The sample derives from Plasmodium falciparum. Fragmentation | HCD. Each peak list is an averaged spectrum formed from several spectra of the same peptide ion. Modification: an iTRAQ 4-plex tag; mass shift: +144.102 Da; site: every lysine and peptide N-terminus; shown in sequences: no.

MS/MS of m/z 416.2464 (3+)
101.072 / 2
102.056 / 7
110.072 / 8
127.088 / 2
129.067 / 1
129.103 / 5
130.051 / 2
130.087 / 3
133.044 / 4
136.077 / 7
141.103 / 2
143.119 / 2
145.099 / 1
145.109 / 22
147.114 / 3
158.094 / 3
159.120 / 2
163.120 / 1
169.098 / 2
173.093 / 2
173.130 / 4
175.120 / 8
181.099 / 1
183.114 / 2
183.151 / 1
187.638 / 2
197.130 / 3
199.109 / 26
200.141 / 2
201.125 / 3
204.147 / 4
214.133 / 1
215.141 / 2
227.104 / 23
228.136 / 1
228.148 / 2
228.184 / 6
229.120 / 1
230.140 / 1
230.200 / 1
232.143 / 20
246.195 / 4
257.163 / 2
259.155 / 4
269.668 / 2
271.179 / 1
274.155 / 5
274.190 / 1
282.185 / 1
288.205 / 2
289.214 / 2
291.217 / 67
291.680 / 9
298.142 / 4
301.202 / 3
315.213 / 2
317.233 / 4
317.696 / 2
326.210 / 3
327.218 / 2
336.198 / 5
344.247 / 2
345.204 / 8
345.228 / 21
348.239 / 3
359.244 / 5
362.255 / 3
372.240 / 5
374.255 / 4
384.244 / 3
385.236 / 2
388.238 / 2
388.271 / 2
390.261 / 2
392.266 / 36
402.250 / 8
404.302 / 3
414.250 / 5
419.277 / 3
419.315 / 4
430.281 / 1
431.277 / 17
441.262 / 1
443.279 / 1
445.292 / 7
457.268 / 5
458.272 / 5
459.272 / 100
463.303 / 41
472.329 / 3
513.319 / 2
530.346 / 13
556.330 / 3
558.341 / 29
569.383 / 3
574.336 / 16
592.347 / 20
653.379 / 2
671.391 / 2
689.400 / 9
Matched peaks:
- b3, 459.272
- y1, 291.217
- y3, 463.303
- y2, 392.266
- b4, 558.341
- int. PE-CO, 199.109
- int. PE, 227.104
- whole tag, 145.109
- b2, 345.228
- b1, 232.143
- y4, 592.347
- a3, 431.277
- y4-H2O, 574.336
- a4, 530.346
- y5, 689.400
- y5²⁺, 345.204
- imm(E), 102.056
- y3-H2O, 445.292
- y5-H2O²⁺, 336.198
- a2, 317.233
- int. PEA, 298.142
- a1, 204.147
- y2-H2O, 374.255
- int. VP, 197.130
- int. AT, 173.093
- b2-H2O, 327.218
- y5-H2O, 671.391
- int. LN-CO, 200.141
- int. AT-CO, 145.099
- b3-H2O, 441.262
- y1-NH3, 274.190
- int. LN, 228.136
Best candidate: SLNVPEATK, 0.99
Elemental formula: C49[13C]6H95N13[15N]2O17 | Share of listed intensity explained: 72% | Backbone bonds with an ion: 8 of 8